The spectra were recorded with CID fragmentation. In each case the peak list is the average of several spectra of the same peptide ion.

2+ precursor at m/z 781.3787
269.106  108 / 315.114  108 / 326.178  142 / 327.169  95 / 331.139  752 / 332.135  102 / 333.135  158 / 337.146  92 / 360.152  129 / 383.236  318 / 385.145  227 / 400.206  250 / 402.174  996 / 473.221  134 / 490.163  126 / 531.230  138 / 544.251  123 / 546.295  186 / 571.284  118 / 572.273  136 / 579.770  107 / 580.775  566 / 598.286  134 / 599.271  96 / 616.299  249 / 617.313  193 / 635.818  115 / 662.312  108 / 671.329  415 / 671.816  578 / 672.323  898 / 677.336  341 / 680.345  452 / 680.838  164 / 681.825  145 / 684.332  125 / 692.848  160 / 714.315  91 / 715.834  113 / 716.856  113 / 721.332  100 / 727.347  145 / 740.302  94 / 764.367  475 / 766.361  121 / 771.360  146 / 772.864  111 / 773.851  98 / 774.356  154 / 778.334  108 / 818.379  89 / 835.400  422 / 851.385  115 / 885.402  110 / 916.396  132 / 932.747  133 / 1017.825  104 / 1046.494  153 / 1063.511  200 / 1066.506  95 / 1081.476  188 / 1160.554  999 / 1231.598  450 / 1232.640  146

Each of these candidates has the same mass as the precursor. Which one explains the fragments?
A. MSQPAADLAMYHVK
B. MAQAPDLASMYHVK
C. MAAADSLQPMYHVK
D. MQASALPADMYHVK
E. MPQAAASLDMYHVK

Answer: B (MAQAPDLASMYHVK).

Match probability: 0.99
Matched peaks:
383.236,y3
546.295,y4
677.336,y5
764.367,y6
835.400,y7
1063.511,y9
1160.554,y10
580.775,y10++
1231.598,y11
616.299,y11++
331.139,b3
402.174,b4
727.347,b7
885.402,b9
818.379,y7-NH3
1046.494,y9-NH3
572.273,y10-NH3++
671.329,y12-H2O++
671.816,y12-NH3++
385.145,b4-NH3
772.864,prec-NH3++
531.230,MYHV internal
672.323,y12-NH3++ 13C